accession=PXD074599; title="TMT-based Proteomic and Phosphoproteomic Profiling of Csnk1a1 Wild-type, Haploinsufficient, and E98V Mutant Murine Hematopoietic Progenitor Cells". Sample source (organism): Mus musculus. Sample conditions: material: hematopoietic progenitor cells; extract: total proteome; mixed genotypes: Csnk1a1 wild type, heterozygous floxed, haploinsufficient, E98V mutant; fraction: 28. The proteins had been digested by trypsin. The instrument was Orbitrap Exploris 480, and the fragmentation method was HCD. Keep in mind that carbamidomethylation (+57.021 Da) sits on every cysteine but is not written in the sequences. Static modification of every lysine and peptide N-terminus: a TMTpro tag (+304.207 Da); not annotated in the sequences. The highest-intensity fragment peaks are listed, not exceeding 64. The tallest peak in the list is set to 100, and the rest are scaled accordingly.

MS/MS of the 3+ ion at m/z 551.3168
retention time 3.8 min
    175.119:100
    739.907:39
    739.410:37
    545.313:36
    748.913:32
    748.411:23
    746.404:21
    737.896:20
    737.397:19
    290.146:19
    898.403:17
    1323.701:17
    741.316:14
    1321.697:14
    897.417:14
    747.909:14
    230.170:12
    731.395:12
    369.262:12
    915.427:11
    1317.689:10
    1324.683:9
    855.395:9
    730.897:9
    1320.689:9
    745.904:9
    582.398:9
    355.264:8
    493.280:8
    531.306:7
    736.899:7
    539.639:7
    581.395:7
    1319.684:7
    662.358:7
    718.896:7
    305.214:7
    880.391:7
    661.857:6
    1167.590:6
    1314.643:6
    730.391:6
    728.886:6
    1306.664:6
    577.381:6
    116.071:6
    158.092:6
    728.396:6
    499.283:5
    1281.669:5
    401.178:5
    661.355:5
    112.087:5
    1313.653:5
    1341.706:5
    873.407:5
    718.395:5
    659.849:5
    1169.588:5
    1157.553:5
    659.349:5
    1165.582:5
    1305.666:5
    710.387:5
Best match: KPGGEREDR - highly likely
PTMs: only the fixed ones | Elemental formula: C57[13C]14H120N18[15N]4O22 | Precursor error: -0.8 ppm | Share of listed intensity explained: 43% | Protein match: Nucleolar transcription factor 1 (Ubtf, P25976) | Position in protein: 470-478 | Species: Mus musculus | Observed mass: 1650.929 Da
Labelled peaks: 112.09 -> immonium R-NH3, 158.09 -> y1-NH3, 175.12 -> y1, 290.15 -> y2, 305.21 -> cleaved tag, 369.26 -> b1 2+, 401.18 -> y3-H2O, 545.31 -> prec-H2O 3+, 730.90 -> b8-NH3 2+, 731.40 -> b8-NH3 2+ isotope, 739.41 -> b8 2+, 739.91 -> b8 2+ isotope, 897.42 -> y8-H2O, 898.40 -> y8-NH3, 915.43 -> y8